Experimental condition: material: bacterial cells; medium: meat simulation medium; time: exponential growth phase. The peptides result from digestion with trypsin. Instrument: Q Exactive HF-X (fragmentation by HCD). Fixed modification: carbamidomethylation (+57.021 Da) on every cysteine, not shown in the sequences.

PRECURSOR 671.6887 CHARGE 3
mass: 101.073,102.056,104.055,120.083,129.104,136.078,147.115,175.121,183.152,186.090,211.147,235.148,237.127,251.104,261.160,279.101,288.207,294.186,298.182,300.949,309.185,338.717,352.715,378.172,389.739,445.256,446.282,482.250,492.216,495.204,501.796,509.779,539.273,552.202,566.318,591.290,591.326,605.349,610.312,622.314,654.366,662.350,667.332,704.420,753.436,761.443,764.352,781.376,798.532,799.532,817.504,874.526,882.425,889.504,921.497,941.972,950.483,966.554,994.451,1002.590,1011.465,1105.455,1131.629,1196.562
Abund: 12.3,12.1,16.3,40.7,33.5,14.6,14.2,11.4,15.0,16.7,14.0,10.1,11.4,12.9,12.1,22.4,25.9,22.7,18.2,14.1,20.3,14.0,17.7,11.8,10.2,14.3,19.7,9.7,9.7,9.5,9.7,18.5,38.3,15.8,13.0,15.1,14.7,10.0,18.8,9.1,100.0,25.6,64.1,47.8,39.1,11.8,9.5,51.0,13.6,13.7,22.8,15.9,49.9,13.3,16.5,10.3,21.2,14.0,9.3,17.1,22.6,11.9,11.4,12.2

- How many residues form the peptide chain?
  20 amino acid residues.

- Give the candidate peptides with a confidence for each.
  * IPLSHGVLGQETNGAGGMFK - very high

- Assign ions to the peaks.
  147.12 [y1], 294.19 [y2], 482.25 [y4], 539.27 [y5], 610.31 [y6], 667.33 [y7], 781.38 [y8], 882.43 [y9], 1011.47 [y10], 1196.56 [y12], 950.48 [y19(2+)], 211.15 [b2], 605.35 [b6], 704.42 [b7], 352.72 [b7(2+)], 817.50 [b8], 874.53 [b9], 1002.59 [b10], 501.80 [b10(2+)], 1131.63 [b11], 566.32 [b11(2+)], 129.10 [y1-18], 764.35 [y8-17], 994.45 [y10-17], 941.97 [y19-17(2+)], 183.15 [a2], 186.09 [internal-GQ], 298.18 [internal-PLS], 101.07 [Q immonium], 102.06 [E immonium], 104.06 [M immonium], 120.08 [F immonium]

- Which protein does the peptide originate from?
  6-phospho-beta-glucosidase (CKN69_06960, A0A2R8A363, Carnobacterium divergens), residues 103 to 122; the same sequence is also encoded elsewhere (other genes: 1).